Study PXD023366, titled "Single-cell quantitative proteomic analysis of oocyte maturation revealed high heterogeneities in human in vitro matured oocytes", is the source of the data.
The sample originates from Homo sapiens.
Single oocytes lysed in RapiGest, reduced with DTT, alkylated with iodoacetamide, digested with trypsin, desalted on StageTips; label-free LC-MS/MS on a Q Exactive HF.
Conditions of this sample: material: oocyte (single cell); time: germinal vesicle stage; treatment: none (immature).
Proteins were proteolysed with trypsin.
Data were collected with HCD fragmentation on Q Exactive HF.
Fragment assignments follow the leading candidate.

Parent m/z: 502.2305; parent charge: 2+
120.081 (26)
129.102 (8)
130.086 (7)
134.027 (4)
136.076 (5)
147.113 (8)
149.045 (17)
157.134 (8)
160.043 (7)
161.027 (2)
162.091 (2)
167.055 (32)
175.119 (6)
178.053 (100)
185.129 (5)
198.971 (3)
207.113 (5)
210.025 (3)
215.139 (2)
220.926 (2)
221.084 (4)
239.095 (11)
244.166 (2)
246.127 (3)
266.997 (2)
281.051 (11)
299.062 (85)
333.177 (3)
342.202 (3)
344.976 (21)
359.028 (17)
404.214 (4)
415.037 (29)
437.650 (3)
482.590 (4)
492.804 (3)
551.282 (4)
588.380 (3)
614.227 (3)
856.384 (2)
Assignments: 147.11 y1, 404.21 y3, 551.28 y4, 856.38 y7, 129.10 y1-H2O, 130.09 y1-NH3, 207.11 a2, 120.08 F immonium
Peptide call: FSAM[Oxidation]FQEK [probable]
Mods: oxidation on M4
Chemical formula: C45H66N10O14S
Theoretical neutral mass: 1002.4481 Da
Bonds covered: 4 of 7
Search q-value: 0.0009